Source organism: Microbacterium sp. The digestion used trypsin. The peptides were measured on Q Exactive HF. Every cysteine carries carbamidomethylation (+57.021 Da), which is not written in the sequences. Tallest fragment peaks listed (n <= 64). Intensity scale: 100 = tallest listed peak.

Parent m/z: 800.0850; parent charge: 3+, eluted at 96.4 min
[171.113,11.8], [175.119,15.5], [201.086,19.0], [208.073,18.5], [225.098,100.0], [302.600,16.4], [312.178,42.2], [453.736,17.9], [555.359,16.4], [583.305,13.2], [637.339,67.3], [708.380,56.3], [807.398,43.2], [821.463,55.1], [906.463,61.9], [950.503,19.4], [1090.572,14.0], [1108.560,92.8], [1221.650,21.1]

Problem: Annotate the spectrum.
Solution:
  175.119 y1 +R
  312.178 y2 +H
  637.339 y5 +PVE
  708.380 y6 +A
  821.463 y7 +I
  950.503 y8 +E
  1108.560 y10 +GT
  1221.650 y11 +L
  225.098 b2 +SH
  807.398 b8
  906.463 b9 +V
  453.736 b9^2+
  1090.572 y10-H2O
  171.113 int. AV
  201.086 int. AE
  583.305 int. PELTAA

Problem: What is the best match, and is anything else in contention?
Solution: SHPELTAAVAEALGTEIAPVEHR
Match probability: 99%

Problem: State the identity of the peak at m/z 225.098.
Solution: m/z: 225.098 | Ion: b2 | Description: the first 2 residues (SH), charge 1+